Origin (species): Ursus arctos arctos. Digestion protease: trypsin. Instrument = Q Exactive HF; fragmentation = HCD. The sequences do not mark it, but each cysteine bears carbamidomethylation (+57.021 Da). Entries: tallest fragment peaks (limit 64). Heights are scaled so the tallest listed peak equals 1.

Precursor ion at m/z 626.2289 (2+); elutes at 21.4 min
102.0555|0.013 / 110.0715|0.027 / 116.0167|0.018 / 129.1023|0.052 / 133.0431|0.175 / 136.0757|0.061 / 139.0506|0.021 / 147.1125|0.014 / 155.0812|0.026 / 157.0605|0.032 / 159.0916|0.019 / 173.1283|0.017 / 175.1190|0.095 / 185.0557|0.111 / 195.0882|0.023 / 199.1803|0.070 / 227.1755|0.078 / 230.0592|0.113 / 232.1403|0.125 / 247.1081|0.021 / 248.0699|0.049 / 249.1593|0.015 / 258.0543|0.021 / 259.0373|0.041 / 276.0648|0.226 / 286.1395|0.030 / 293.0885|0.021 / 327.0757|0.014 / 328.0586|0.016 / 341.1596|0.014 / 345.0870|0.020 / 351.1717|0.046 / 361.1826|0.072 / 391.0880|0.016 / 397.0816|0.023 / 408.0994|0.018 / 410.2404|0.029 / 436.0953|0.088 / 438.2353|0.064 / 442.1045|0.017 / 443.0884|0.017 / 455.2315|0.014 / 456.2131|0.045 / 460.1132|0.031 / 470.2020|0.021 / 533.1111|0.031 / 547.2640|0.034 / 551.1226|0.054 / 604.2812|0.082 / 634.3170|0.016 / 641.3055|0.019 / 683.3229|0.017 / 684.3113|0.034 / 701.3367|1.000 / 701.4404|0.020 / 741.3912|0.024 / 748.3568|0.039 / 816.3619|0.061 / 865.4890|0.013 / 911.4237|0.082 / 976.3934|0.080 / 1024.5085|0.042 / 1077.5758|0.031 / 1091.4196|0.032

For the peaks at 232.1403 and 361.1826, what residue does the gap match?
A difference of 129.0423 is observed; it matches glutamate (E), residue mass 129.0426.

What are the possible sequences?
1) CDCDPGWEGR [high, 99%]

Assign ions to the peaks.
- immonium E, 102.0555
- a1, 133.0431
- int PG, 155.0812
- immonium W, 159.0916
- y1, 175.1190
- y2, 232.1403
- a2, 248.0699
- b2-H2O, 258.0543
- b2, 276.0648
- int PGW, 341.1596
- y6^2, 351.1717
- y3, 361.1826
- a3, 408.0994
- b3, 436.0953
- int PGWE, 470.2020
- b4-H2O, 533.1111
- y4, 547.2640
- b4, 551.1226
- y5, 604.2812
- y6-H2O, 683.3229
- y6-NH3, 684.3113
- y6, 701.3367
- y7, 816.3619
- y8, 976.3934
- y9, 1091.4196

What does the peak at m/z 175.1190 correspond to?
m/z 175.1190 = y1; the last residue (R), charge 1+.

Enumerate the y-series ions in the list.
y1, y2, y3, y4, y5, y6, y7, y8 and y9.